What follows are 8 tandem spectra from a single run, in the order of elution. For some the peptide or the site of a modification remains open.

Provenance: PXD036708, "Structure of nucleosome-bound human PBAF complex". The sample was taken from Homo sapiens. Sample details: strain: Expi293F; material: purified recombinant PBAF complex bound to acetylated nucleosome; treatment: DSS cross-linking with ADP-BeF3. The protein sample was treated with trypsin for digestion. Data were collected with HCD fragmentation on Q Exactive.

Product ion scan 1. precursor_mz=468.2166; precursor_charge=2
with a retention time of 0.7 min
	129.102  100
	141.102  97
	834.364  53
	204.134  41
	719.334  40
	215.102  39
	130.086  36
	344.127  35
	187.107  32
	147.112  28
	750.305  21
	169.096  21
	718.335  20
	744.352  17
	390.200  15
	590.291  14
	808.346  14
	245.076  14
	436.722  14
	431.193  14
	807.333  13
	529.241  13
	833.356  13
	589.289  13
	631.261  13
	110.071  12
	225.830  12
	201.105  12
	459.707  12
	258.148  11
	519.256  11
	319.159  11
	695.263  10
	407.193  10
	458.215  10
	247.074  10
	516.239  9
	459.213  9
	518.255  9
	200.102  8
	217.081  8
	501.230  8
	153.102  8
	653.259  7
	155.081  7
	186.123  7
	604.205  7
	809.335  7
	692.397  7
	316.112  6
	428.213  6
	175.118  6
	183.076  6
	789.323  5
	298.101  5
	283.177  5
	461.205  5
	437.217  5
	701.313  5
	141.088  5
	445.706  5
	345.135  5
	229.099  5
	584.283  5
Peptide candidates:
1. K(cam)PMDMEK (confidence 70%)
2. (cam)-KPMDMEK (confidence 15%)
The fragments leave the site open.
Precursor neutral mass: 934.419 Da
Identified fragments for the first candidate:
y_1 +K: 147.112
y_3 +ME: 407.193
y_5 +MD: 653.259
y_6 +P: 750.305
b_2 +K(cam)P: 283.177
b_4 +MD: 529.241
b_6 +ME: 789.323
y_1-18: 129.102
y_1-17: 130.086
precursor-18(2+): 459.213
precursor-17(2+): 459.707

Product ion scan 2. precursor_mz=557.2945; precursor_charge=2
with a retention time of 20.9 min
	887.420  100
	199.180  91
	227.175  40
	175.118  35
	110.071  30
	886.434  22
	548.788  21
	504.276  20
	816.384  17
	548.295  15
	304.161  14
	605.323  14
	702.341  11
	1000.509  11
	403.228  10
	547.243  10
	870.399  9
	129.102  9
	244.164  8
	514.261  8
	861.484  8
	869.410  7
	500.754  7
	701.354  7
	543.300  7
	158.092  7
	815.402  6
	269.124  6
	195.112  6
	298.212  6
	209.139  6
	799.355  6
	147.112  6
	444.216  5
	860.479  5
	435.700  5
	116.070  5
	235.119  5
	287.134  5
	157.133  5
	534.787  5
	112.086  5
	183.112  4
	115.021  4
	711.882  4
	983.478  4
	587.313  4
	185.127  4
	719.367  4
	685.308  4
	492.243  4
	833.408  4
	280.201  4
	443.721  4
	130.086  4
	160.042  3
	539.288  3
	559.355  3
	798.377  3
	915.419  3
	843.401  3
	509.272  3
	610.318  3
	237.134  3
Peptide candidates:
1. LIAN(-nh3)NTTVER (confidence 60%)
2. LIANN(-nh3)TTVER (confidence 15%)
The fragments leave the site open.
Precursor neutral mass: 1112.574 Da
Identified fragments for the first candidate:
y_1 +R: 175.118
y_2 +E: 304.161
y_3 +V: 403.228
y_4 +T: 504.276
y_5 +T: 605.323
y_6 +N: 719.367
y_7 +N(-nh3): 816.384
y_8 +A: 887.420
y_8(2+): 444.216
y_9 +I: 1000.509
y_9(2+): 500.754
b_2 +LI: 227.175
b_3 +A: 298.212
b_5 +N(-nh3)N: 509.272
b_6 +T: 610.318
y_1-17: 158.092
y_2-17: 287.134
y_5-18: 587.313
y_6-18: 701.354
y_6-17: 702.341
y_7-18: 798.377
y_7-17: 799.355
y_8-18: 869.410
y_8-17: 870.399
y_8-17(2+): 435.700
y_9-17: 983.478
b_3-18: 280.201
b_5-17: 492.243
a_2: 199.180
precursor-18(2+): 548.295
precursor-17(2+): 548.788
internal IA-28: 157.133
internal IA: 185.127
imm R-17: 112.086

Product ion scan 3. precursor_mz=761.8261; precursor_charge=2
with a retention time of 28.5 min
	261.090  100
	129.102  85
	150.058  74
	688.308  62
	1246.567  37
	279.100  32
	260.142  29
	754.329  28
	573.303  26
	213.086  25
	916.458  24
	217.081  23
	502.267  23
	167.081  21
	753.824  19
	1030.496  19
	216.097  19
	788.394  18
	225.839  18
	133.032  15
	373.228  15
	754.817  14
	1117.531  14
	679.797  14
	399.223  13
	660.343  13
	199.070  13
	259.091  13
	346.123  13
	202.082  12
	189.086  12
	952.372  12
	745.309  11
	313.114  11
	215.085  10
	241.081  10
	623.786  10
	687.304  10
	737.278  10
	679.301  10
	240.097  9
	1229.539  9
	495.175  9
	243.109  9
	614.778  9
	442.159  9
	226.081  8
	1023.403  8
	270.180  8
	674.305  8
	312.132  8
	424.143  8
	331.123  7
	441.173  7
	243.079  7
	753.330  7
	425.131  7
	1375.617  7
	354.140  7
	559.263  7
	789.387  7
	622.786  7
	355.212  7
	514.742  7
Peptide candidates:
1. M(ox)KLE(-h2o)ASQQNSEEM (confidence 65%)
2. M(ox)KLEAS(-h2o)QQNSEEM (confidence 20%)
The fragments leave the site open.
Precursor neutral mass: 1521.638 Da
Identified fragments for the first candidate:
y_1 +M: 150.058
y_2 +E: 279.100
y_4 +SE: 495.175
y_6 +QN: 737.278
y_8 +SQ: 952.372
y_9 +A: 1023.403
y_12 +KLE(-h2o): 1375.617
y_12(2+): 688.308
b_9(2+): 514.742
b_11(2+) +SE: 622.786
b_12(2+) +E: 687.304
y_2-18: 261.090
y_12-18(2+): 679.301
y_12-17(2+): 679.797
precursor-17(2+): 753.330
internal NSE-18: 313.114
internal NSE: 331.123
internal SEE: 346.123

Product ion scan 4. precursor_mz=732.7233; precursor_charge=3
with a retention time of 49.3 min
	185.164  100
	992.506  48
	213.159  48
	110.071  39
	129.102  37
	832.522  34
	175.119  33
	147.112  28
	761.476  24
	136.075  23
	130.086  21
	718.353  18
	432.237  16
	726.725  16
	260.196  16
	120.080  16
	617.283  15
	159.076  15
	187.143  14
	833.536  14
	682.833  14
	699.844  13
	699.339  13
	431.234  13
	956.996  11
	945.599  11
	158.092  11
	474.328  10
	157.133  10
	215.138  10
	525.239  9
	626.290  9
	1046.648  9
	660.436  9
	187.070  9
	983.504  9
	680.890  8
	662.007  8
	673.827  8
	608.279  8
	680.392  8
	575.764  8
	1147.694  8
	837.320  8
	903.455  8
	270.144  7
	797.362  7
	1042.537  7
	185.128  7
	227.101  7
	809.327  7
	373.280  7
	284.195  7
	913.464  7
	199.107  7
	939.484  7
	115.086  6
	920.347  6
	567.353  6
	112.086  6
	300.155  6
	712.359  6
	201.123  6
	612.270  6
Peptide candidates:
1. IVASSHD(-h2o)HGYTTLATSVTLLK (confidence 45%)
2. IVASS(-h2o)HDHGYTTLATSVTLLK (confidence 30%)
3. IVAS(-h2o)SHDHGYTTLATSVTLLK (confidence 10%)
The fragments leave the site open.
Precursor neutral mass: 2195.148 Da
Identified fragments for the first candidate:
y_1 +K: 147.112
y_2 +L: 260.196
y_3 +L: 373.280
y_3(2+): 187.143
y_4 +T: 474.328
y_6 +SV: 660.436
y_7 +T: 761.476
y_8 +A: 832.522
y_9 +L: 945.599
y_10 +T: 1046.648
y_11 +T: 1147.694
y_17(2+): 913.464
y_18(2+) +S: 956.996
y_19(2+) +A: 992.506
y_19(3+): 662.007
b_2 +IV: 213.159
b_3 +A: 284.195
b_10(2+): 525.239
b_11(2+) +T: 575.764
b_12(2+) +T: 626.290
b_13(2+) +L: 682.833
b_14(2+) +A: 718.353
y_1-18: 129.102
y_1-17: 130.086
y_19-18(2+): 983.504
b_12-18(2+): 617.283
b_13-18(2+): 673.827
b_18-18(2+): 903.455
a_2: 185.164
precursor-18(3+): 726.725
internal LA-28: 157.133
internal AS: 159.076
internal LA: 185.128
internal VT: 201.123
internal TL: 215.138
imm H: 110.071
imm Y: 136.075

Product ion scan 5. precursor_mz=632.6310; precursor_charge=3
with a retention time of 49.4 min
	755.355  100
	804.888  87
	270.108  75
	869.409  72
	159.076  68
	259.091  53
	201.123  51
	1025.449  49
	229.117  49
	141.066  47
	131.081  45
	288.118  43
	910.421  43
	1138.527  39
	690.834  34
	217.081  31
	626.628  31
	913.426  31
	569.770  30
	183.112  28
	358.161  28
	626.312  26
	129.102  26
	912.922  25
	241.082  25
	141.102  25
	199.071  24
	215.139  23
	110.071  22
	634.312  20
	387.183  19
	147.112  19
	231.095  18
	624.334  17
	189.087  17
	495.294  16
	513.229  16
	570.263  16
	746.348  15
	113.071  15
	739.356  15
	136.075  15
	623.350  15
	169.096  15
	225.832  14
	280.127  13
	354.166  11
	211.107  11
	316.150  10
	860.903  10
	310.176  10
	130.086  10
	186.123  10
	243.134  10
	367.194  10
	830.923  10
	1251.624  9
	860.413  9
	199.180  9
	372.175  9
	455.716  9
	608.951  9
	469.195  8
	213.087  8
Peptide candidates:
1. ASEVEEILDGNDEK(cam)YK (confidence 70%)
Precursor neutral mass: 1894.871 Da
Identified fragments:
y_1 +K: 147.112
y_2 +Y: 310.176
y_3 +K(cam): 495.294
y_4 +E: 624.334
y_5 +D: 739.356
y_7 +GN: 910.421
y_7(2+): 455.716
y_8 +D: 1025.449
y_8(2+): 513.229
y_9 +L: 1138.527
y_9(2+): 569.770
y_10 +I: 1251.624
y_10(2+): 626.312
y_11(2+) +E: 690.834
y_12(2+) +E: 755.355
y_13(2+) +V: 804.888
y_14(2+) +E: 869.409
y_15(2+) +S: 912.922
y_15(3+): 608.951
b_2 +AS: 159.076
b_3 +E: 288.118
b_4 +V: 387.183
y_1-18: 129.102
y_1-17: 130.086
y_12-18(2+): 746.348
y_14-18(2+): 860.413
y_14-17(2+): 860.903
b_2-18: 141.066
b_3-18: 270.108
a_2: 131.081
precursor-18(3+): 626.628
internal SE-28: 189.087
internal SE-18: 199.071
internal EV-28: 201.123
internal EV-18: 211.107
internal EI-28: 215.139
internal SE: 217.081
internal EV: 229.117
internal EE-28: 231.095
internal EE-18: 241.082
internal EI: 243.134
internal EE: 259.091
internal SEV: 316.150
internal EEI-18: 354.166
internal EVE: 358.161
internal EEI: 372.175
imm Y: 136.075
y_15(2+) 13C: 913.426

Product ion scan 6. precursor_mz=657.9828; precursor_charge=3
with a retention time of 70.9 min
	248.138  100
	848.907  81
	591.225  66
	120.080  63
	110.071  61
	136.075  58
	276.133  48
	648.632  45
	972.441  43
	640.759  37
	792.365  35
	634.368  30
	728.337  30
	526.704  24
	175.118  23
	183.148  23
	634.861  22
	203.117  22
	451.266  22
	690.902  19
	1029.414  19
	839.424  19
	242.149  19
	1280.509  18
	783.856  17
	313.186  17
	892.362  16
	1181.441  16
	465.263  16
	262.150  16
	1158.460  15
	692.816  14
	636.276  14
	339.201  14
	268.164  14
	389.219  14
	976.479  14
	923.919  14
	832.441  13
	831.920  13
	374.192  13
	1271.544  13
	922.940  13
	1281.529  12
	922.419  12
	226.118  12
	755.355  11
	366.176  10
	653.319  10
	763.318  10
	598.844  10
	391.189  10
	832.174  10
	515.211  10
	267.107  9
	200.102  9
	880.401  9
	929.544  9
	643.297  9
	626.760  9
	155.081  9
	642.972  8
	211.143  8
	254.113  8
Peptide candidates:
1. (cam)-AFLQAILEHEEQDESR (confidence 60%)
Precursor neutral mass: 1970.927 Da
Identified fragments:
y_1 +R: 175.118
y_2 +S: 262.150
y_3 +E: 391.189
y_6 +EQD: 763.318
y_7 +E: 892.362
y_8 +H: 1029.414
y_8(2+): 515.211
y_9 +E: 1158.460
y_10 +L: 1271.544
y_10(2+): 636.276
y_11(2+) +I: 692.816
y_12(2+) +A: 728.337
y_13(2+) +Q: 792.365
y_14(2+) +L: 848.907
b_2 +(cam)-AF: 276.133
b_3 +L: 389.219
y_13-17(2+): 783.856
a_2: 248.138
internal QA: 200.102
internal LQ: 242.149
internal EH: 267.107
internal LQA: 313.186
imm H: 110.071
imm F: 120.080

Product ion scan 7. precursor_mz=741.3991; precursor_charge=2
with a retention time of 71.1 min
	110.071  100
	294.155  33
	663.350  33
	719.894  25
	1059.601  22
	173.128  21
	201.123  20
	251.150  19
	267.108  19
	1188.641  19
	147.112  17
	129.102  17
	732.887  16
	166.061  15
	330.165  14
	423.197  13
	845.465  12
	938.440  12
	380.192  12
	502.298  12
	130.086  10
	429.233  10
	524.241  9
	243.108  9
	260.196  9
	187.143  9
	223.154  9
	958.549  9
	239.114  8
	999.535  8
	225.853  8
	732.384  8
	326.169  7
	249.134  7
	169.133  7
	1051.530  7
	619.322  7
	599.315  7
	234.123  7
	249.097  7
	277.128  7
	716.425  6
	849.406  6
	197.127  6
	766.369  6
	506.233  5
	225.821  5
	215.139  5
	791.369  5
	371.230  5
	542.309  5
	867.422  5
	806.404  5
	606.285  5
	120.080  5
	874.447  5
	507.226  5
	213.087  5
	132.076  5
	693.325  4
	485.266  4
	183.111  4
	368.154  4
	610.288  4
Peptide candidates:
1. (carb)-IHETIETINQLK (confidence 90%)
Formula: C64H108N18O22; Monoisotopic mass: 1480.7886 Da; Share of listed intensity explained: 62%; Backbone bonds with an ion: 10 of 11; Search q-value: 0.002; Precursor neutral mass: 1480.784 Da
Identified fragments:
y_1 +K: 147.112
y_2 +L: 260.196
y_4 +NQ: 502.298
y_6 +TI: 716.425
y_7 +E: 845.465
y_8 +I: 958.549
y_9 +T: 1059.601
y_10 +E: 1188.641
y_11(2+) +H: 663.350
b_2 +(carb)-IH: 294.155
b_3 +E: 423.197
b_4 +T: 524.241
b_6 +IE: 766.369
b_7 +T: 867.422
y_1-17: 130.086
y_3-17: 371.230
y_4-17: 485.266
b_4-18: 506.233
b_5-18: 619.322
b_7-18: 849.406
a_1: 129.102
precursor-18(2+): 732.384
precursor-17(2+): 732.887
internal TI-28: 187.143
internal TI-18: 197.127
internal TI: 215.139
internal HE-28: 239.114
internal NQ: 243.108
internal HE-18: 249.097
internal HE: 267.108
internal HET: 368.154
imm H: 110.071

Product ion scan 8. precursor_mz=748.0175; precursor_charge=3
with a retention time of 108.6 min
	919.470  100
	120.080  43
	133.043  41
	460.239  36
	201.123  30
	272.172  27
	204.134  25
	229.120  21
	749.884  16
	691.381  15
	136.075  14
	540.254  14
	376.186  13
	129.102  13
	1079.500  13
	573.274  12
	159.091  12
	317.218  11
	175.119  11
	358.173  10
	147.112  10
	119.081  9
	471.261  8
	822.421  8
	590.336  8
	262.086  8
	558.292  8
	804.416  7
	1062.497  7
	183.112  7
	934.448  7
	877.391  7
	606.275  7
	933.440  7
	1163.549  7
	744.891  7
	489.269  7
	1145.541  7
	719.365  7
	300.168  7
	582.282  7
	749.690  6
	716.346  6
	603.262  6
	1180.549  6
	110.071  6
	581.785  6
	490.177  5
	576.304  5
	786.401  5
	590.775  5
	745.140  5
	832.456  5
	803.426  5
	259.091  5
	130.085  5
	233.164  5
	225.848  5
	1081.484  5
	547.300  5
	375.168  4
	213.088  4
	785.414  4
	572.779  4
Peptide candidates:
1. EVFLSN(deam)LEETC(cam)PMTC(cam)ILGK (confidence 60%)
Precursor neutral mass: 2241.031 Da
Identified fragments:
y_1 +K: 147.112
y_2 +G: 204.134
y_3 +L: 317.218
y_5 +C(cam)I: 590.336
y_6 +T: 691.381
y_7 +M: 822.421
y_8 +P: 919.470
y_8(2+): 460.239
y_9 +C(cam): 1079.500
y_9(2+): 540.254
y_10 +T: 1180.549
y_10(2+): 590.775
y_15(2+): 877.391
b_2 +EV: 229.120
b_3 +F: 376.186
b_4 +L: 489.269
b_5 +S: 576.304
b_7 +N(deam)L: 804.416
b_9 +EE: 1062.497
b_10 +T: 1163.549
y_1-18: 129.102
y_1-17: 130.085
b_3-18: 358.173
b_4-18: 471.261
b_5-18: 558.292
b_7-18: 786.401
b_10-18: 1145.541
a_2: 201.123
internal EE: 259.091
internal TC(cam): 262.086
internal TC(cam)I: 375.168
internal TC(cam)PM: 490.177
internal PMTC(cam)I: 603.262
internal PMTC(cam)IL: 716.346
imm F: 120.080
imm C(cam): 133.043